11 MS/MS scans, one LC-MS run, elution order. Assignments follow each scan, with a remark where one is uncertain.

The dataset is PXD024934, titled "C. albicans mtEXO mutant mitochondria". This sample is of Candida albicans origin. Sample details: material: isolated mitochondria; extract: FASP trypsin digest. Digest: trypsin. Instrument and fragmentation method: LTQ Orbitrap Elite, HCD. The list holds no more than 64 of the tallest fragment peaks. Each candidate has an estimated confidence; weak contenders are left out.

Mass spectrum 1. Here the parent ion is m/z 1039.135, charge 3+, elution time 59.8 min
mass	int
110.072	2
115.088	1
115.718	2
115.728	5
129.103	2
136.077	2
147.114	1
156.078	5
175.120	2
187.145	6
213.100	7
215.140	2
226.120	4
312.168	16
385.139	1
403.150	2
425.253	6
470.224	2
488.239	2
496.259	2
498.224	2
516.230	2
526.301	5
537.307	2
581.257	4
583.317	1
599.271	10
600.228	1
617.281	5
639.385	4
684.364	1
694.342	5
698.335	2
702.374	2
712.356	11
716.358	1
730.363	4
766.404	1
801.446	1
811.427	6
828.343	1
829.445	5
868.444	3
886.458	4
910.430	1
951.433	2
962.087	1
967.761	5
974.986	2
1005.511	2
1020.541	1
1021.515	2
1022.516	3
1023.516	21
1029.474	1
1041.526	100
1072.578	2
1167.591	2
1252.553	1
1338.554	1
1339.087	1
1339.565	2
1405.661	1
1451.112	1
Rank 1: TIPQGDSDIDGN[+0.9840]GHGTHC[+57.0215]AGTIGSNDYGVAK - 75%
Peak annotations: 110.072 is Imm-H | 129.103 is y1-H2O | 136.077 is Imm-Y | 147.114 is y1 | 187.145 is a2 | 215.140 is b2 | 537.307 is y5 | 910.430 is y9 | 951.433 is y19^2 | 967.761 is y29^3 | 1005.511 is y10-H2O | 1023.516 is y10 | 1252.553 is y25^2 | 1338.554 is y27^2 | 1451.112 is y29^2

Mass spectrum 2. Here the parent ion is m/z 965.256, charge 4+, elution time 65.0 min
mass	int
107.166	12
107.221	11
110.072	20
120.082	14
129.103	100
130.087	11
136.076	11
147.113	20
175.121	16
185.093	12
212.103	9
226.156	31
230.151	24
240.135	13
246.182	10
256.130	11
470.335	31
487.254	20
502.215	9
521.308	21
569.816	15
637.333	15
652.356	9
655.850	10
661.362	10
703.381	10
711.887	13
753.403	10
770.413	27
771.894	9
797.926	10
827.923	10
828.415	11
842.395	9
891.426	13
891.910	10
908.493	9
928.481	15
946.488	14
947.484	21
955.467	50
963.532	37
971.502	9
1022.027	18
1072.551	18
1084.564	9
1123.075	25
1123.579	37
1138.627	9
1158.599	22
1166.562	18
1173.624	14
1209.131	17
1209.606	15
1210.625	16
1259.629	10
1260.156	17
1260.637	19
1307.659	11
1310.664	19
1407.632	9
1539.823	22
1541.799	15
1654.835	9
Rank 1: TKPKPN[+0.9840]TPTTATTTTATTTSSIDPTEKDFQSHPILK - 50%; alternatively TKPKPNTPTTATTTTATTTSSIDPTEKDFQSHPILK isolated at M+1 - 40%
Either deamidation, or the instrument picked a heavier isotope.
Protein's organism: Candida albicans
Peak annotations, taking the likeliest candidate: 110.072 is Imm-H | 120.082 is Imm-F | 129.103 is y1-H2O | 130.087 is y1-NH3 | 147.113 is y1 | 230.151 is b2 | 470.335 is y4 | 569.816 is b11^2 | 770.413 is y13^2 | 771.894 is b15^2 | 827.923 is y14^2 | 971.502 is y17^2 | 1022.027 is y18^2 | 1072.551 is y19^2 | 1084.564 is y9 | 1123.075 is y20^2 | 1123.579 is y20^2 iso1 | 1138.627 is b11 | 1158.599 is y21^2 | 1209.131 is y22^2 | 1259.629 is y23^2 | 1539.823 is y13 | 1654.835 is y14

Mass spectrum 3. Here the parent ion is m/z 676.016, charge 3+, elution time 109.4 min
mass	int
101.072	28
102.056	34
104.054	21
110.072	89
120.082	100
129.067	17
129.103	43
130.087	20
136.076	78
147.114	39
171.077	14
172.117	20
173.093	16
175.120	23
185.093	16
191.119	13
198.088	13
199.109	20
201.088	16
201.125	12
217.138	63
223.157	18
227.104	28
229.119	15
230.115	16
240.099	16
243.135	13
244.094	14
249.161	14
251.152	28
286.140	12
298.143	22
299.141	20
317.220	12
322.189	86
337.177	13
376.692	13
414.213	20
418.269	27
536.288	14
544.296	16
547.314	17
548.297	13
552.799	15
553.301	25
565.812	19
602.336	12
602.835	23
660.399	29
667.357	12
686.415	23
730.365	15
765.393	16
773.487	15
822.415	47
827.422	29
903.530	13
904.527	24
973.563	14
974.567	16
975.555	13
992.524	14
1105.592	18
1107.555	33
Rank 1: QDYLLHLVDTPGHVDFR isolated at M+1 - 60%
Peak annotations: 101.072 is a1 | 110.072 is Imm-H | 120.082 is Imm-F | 136.076 is Imm-Y | 175.120 is y1 | 244.094 is b2 | 322.189 is y2 | 337.177 is y5^2 | 376.692 is b6-H2O^2 | 414.213 is y7^2 | 536.288 is y4 | 730.365 is y6 | 827.422 is y7

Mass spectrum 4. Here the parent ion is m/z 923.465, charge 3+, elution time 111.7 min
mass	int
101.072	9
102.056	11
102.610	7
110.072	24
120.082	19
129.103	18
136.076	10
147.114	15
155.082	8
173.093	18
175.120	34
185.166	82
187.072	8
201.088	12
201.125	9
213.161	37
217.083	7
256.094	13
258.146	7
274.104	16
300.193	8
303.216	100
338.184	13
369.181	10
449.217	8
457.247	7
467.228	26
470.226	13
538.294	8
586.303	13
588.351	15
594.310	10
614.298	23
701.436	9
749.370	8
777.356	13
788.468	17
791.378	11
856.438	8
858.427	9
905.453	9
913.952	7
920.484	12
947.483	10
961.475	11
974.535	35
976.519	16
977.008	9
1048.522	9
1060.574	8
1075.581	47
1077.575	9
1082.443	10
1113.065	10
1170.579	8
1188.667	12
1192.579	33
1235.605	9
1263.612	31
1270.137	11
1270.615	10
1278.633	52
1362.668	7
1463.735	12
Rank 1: IVSEDC[+57.0215]LLQVDQSAITGESLAVDKR, carrying a sodium ion in place of a proton (+21.982 Da) at an undetermined site - 90%
Peak annotations: 101.072 is Imm-Q | 102.056 is Imm-E | 175.120 is y1 | 185.166 is a2 | 187.072 is GE internal | 201.125 is SL internal | 213.161 is b2 | 217.083 is SE internal | 256.094 is GES-H2O internal | 274.104 is GES internal | 300.193 is b3 | 303.216 is y2 | 538.294 is y10^2 | 588.351 is y5 | 701.436 is y6 | 788.468 is y7 | 974.535 is y9 | 976.519 is y18^2 | 1075.581 is y10 | 1113.065 is y20^2 | 1170.579 is y21^2 | 1188.667 is y11 | 1278.633 is y23^2

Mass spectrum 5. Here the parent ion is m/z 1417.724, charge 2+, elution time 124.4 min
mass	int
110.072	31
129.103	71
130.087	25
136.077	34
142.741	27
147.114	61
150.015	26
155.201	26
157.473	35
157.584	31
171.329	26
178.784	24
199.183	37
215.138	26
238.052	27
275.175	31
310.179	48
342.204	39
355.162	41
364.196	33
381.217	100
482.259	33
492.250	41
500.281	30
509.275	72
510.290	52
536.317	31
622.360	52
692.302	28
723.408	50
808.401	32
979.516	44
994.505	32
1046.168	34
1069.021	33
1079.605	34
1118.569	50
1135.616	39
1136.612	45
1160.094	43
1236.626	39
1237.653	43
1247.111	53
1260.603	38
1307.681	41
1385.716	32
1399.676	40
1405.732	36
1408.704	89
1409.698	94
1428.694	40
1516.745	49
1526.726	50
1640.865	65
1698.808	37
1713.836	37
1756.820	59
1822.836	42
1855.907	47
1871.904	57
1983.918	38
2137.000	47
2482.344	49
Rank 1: LLDASVVGQ[+0.9840]EHYDVATGVQQTLQAYK - 90%
Calculated mass: 2833.4134 Da | Protein's organism: Candida albicans
Peak annotations: 110.072 is Imm-H | 129.103 is y1-H2O | 130.087 is y1-NH3 | 136.077 is Imm-Y | 147.114 is y1 | 199.183 is a2 | 215.138 is TL internal | 310.179 is y2 | 342.204 is b3 | 364.196 is y3-NH3 | 381.217 is y3 | 482.259 is b5-H2O | 492.250 is y4-NH3 | 500.281 is b5 | 509.275 is y4 | 622.360 is y5 | 723.408 is y6 | 979.516 is y8 | 1069.021 is y19^2 | 1118.569 is y20^2 | 1135.616 is y10 | 1136.612 is y10 iso1 | 1247.111 is y23^2 | 1307.681 is y12 | 1408.704 is prec-H2O^2 | 1428.694 is b13 | 1756.820 is b17 | 1855.907 is b18 | 2137.000 is y19

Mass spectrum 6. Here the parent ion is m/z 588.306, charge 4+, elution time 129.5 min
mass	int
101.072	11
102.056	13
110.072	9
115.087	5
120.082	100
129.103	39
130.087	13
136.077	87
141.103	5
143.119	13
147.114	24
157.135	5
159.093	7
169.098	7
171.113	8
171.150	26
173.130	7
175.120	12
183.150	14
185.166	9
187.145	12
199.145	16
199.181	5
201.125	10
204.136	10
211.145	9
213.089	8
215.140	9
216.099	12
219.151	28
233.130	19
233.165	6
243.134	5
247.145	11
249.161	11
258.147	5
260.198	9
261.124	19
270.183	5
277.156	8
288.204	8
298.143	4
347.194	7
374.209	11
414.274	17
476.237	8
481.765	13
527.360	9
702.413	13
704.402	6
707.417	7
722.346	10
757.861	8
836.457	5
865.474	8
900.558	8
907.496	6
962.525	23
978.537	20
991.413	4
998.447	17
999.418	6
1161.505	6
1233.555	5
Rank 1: AVKPEEDDNYLIPYILEAEK isolated at M+1 - 90%
Calculated mass: 2348.1788 Da | Protein's organism: Candida albicans
Peak annotations: 102.056 is Imm-E | 129.103 is y1-H2O | 130.087 is y1-NH3 | 136.077 is Imm-Y | 141.103 is b3-H2O^2 | 143.119 is a2 | 147.114 is y1 | 171.113 is b2 | 258.147 is y2-H2O | 347.194 is y3 | 374.209 is IPY internal | 476.237 is y4 | 481.765 is y8^2 | 702.413 is y6 | 865.474 is y7 | 962.525 is y8 | 998.447 is b9 | 1161.505 is b10

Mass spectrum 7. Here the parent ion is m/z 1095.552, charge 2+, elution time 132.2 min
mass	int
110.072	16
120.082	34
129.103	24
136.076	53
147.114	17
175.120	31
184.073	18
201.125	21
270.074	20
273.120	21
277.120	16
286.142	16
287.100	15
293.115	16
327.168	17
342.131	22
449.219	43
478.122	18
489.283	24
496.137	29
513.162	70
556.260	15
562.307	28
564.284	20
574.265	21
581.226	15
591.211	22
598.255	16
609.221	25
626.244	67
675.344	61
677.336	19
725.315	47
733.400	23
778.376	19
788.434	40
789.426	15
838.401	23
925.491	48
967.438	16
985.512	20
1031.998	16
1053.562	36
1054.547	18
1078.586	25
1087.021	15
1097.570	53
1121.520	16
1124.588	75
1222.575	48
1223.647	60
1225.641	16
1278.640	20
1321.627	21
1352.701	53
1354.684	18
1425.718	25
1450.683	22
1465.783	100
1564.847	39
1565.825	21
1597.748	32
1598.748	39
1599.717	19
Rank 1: N[-17.0265]GDQDLVLEVAQHLGENTVR - 55%; alternatively NGDQ[-17.0265]DLVLEVAQHLGENTVR - 15%
Positional isomers that this scan does not fully resolve.
Peak annotations, taking the likeliest candidate: 110.072 is Imm-H | 175.120 is y1 | 201.125 is TV internal | 270.074 is b3 | 489.283 is y4 | 496.137 is b5-NH3 | 513.162 is b5 | 598.255 is a6 | 609.221 is b6-NH3 | 626.244 is b6 | 675.344 is y6 | 725.315 is b7 | 733.400 is y13^2 | 778.376 is b15-NH3^2 | 788.434 is y7 | 838.401 is b8 | 925.491 is y8 | 967.438 is b9 | 1053.562 is y9 | 1087.021 is prec-NH3^2 | 1124.588 is y10 | 1223.647 is y11 | 1352.701 is y12 | 1465.783 is y13 | 1564.847 is y14

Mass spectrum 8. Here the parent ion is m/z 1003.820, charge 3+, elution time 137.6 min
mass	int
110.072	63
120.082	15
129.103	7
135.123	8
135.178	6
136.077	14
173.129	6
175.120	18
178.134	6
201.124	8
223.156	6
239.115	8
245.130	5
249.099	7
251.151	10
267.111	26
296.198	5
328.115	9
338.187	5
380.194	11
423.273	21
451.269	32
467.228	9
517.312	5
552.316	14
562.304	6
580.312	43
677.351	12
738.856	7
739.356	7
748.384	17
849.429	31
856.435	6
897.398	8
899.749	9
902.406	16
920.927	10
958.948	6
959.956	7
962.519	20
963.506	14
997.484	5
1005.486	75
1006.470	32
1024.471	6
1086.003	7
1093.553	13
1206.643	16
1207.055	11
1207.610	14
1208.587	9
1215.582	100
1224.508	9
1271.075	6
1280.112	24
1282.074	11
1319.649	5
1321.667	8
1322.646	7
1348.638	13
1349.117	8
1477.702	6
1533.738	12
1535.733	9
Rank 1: LSLHEPYTVEGVEPDDLMLTAC[+57.0215]LAASR with a sodium ion in place of a proton (+21.982 Da); the site is not settled - 90%
Peak annotations: 110.072 is Imm-H | 136.077 is Imm-Y | 173.129 is a2 | 175.120 is y1 | 201.124 is b2 | 223.156 is LH-CO internal | 239.115 is HE-CO internal | 249.099 is HE-H2O internal | 251.151 is LH internal | 267.111 is HE internal | 296.198 is b3-H2O | 328.115 is PDD internal | 338.187 is SLH internal | 380.194 is LHE internal | 423.273 is a4 | 451.269 is b4 | 467.228 is SLHE internal | 517.312 is y5 | 552.316 is a5 | 562.304 is b5-H2O | 580.312 is b5 | 677.351 is b6 | 738.856 is b13^2 | 739.356 is b13^2 iso1 | 748.384 is y7 | 849.429 is y8 | 902.406 is b16^2 | 920.927 is y17^2 | 958.948 is b17^2 | 962.519 is y9 | 1024.471 is b18^2 | 1093.553 is y10 | 1206.643 is y11 | 1207.055 is y22-NH3^2 | 1208.587 is b11-H2O | 1215.582 is y22^2 | 1271.075 is y23-H2O^2 | 1280.112 is y23^2 | 1321.667 is y12 | 1348.638 is y24^2 | 1533.738 is y14

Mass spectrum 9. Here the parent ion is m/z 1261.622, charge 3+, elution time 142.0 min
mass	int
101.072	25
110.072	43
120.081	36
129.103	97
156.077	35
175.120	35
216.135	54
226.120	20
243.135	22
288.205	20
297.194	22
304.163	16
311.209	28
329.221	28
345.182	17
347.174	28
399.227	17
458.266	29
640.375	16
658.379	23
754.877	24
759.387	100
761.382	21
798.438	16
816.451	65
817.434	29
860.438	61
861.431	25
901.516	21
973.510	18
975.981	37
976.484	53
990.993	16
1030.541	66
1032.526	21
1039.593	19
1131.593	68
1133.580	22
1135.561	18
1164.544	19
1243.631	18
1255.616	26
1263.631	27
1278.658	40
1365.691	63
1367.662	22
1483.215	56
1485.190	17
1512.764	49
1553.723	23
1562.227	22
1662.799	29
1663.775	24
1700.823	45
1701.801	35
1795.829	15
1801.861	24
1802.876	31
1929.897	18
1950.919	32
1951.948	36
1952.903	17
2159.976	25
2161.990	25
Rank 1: SKLESLGTPGTWNHITEQTGMFSFTGLTPQMVER isolated at M+2 - 80%; alternatively SKLESLGTPGTWNHITEQ[+0.9840]TGMFSFTGLTPQMVER isolated at M+1 - 10%; alternatively SKLESLGTPGTWN[+0.9840]HITEQTGMFSFTGLTPQMVER isolated at M+1 - 5%
Either deamidation, or the instrument picked a heavier isotope.
Protein's organism: Candida albicans
Peak annotations, taking the likeliest candidate: 101.072 is Imm-Q | 110.072 is Imm-H | 120.081 is Imm-F | 175.120 is y1 | 216.135 is b2 | 226.120 is PQ internal | 243.135 is LE internal | 304.163 is y2 | 311.209 is b3-H2O | 329.221 is b3 | 458.266 is b4 | 640.375 is b6-H2O | 658.379 is b6 | 754.877 is b14^2 | 759.387 is y6 | 798.438 is b8-H2O | 816.451 is b8 | 860.438 is y7 | 973.510 is y8 | 1030.541 is y9 | 1032.526 is b19-NH3^2 | 1131.593 is y10 | 1278.658 is y11 | 1365.691 is y12 | 1367.662 is b25-NH3^2 | 1483.215 is y26^2 | 1512.764 is y13 | 1553.723 is y28-NH3^2 | 1562.227 is y28^2 | 1700.823 is y15 | 1801.861 is y16 | 1802.876 is y16 iso1

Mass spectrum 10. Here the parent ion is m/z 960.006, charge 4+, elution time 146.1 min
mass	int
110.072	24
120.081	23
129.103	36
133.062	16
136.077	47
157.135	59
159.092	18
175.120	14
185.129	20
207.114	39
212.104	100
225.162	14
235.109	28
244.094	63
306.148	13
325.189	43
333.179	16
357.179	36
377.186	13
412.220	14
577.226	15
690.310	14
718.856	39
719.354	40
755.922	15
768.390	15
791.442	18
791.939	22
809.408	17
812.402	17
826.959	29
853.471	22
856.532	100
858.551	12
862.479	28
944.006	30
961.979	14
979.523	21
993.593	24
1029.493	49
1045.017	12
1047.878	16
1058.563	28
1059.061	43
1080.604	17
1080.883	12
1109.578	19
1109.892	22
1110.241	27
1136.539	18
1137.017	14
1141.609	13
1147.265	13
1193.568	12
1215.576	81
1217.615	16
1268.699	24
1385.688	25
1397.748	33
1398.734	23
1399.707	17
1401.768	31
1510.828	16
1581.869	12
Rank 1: AIPNLSVWRPADGNEVSAAYAAAIESTSHPSVIALTR isolated at M+2 - 80%
Peak annotations: 110.072 is Imm-H | 136.077 is Imm-Y | 157.135 is a2 | 159.092 is Imm-W | 175.120 is y1 | 185.129 is b2 | 244.094 is ADG internal | 306.148 is AAY internal | 325.189 is IPN internal | 377.186 is AAYA internal | 412.220 is PNLS internal | 755.922 is y14^2 | 791.442 is y15^2 | 791.939 is y15^2 iso1 | 826.959 is y16^2 | 853.471 is y17-H2O^2 | 856.532 is y8 | 862.479 is y17^2 | 944.006 is y18^2 | 979.523 is y19^2 | 993.593 is y9 | 1058.563 is y21^2 | 1059.061 is y21^2 iso1 | 1109.578 is y32^3 | 1147.265 is y33^3 | 1217.615 is y35^3 | 1268.699 is y12 | 1397.748 is y13 | 1399.707 is y28^2 | 1510.828 is y14 | 1581.869 is y15

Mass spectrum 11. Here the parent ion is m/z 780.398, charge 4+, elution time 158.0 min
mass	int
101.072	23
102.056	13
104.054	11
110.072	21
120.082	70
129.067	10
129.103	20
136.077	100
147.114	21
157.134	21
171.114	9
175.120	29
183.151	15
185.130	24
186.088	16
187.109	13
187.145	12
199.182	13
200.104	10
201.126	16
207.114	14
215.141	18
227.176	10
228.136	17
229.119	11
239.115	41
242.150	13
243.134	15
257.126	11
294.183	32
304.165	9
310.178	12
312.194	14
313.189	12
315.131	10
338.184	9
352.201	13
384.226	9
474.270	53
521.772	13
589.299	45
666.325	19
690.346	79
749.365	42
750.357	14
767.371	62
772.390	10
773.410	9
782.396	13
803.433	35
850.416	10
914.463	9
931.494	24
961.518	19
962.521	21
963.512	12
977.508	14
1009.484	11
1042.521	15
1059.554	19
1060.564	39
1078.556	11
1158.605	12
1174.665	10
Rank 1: THLQDATPLTLGQEFSGYVQQLTN[+0.9840]GIER isolated at M+1 - 90%
Calculated mass: 3116.5415 Da | Protein's organism: Candida albicans
Peak annotations: 101.072 is Imm-Q | 102.056 is Imm-E | 110.072 is Imm-H | 120.082 is Imm-F | 136.077 is Imm-Y | 171.114 is LG internal | 175.120 is y1 | 186.088 is GQ internal | 187.145 is LT-CO internal | 215.141 is LT internal | 228.136 is VQ internal | 239.115 is b2 | 242.150 is LQ internal | 243.134 is IE internal | 257.126 is QQ internal | 294.183 is TPL-H2O internal | 304.165 is y2 | 312.194 is TPL internal | 315.131 is QDA internal | 352.201 is b3 | 474.270 is y4 | 521.772 is y9-NH3^2 | 589.299 is y5 | 666.325 is b6 | 690.346 is y6 | 749.365 is b7-H2O | 750.357 is b7-NH3 | 767.371 is b7 | 803.433 is y7 | 914.463 is y8-NH3 | 931.494 is y8 | 977.508 is b9 | 1042.521 is y9-NH3 | 1059.554 is y9 | 1060.564 is b10-H2O | 1078.556 is b10 | 1158.605 is y10